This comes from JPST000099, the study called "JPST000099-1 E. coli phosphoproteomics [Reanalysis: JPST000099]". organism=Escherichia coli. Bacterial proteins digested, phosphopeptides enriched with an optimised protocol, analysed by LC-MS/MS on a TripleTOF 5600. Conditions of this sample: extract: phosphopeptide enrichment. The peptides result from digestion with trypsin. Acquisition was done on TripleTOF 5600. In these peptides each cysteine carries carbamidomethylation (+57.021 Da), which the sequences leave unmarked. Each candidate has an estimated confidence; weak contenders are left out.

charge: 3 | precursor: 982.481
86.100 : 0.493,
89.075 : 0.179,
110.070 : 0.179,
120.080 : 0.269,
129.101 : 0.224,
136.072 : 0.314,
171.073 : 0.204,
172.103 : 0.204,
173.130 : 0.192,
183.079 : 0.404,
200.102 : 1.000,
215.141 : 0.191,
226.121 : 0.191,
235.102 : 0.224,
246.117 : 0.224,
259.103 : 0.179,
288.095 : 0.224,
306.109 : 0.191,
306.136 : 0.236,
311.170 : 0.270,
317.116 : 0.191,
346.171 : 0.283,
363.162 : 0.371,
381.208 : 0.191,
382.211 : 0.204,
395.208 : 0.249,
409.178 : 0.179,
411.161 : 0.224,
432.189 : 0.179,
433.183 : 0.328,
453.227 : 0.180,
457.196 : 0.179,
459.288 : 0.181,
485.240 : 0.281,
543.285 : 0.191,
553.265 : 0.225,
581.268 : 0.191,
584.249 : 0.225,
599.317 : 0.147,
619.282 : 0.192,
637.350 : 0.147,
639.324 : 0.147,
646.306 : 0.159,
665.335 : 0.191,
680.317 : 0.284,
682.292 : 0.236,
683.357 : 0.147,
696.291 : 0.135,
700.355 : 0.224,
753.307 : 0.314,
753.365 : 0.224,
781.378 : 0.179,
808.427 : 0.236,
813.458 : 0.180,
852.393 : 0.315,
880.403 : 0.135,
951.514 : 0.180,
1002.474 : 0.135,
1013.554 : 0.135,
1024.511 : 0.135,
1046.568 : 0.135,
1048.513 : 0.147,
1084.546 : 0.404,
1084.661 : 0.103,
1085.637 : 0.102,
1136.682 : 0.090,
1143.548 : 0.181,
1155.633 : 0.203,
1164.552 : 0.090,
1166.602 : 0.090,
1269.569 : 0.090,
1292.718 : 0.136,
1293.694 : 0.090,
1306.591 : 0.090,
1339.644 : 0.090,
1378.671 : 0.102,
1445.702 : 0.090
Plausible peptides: {"AQYSIAGM(+15.99)TSGVVVGTDHAAEAITGFFTK": "60%"}
Neutral mass: 2944.421 Da
Peak identities: 200.10 b2, 183.08 b2-NH3, 1084.55 y10, 363.16 b3, 136.07 imm Y, 120.08 imm F, 129.10 y1-H2O, 411.16 int GTDH, 700.36 y6, 306.11 int GM(+15.99)T, 813.46 y7, 110.07 imm H, 409.18 int HAAE, 432.19 b4-H2O, 599.32 y5, 1164.55 b12-H2O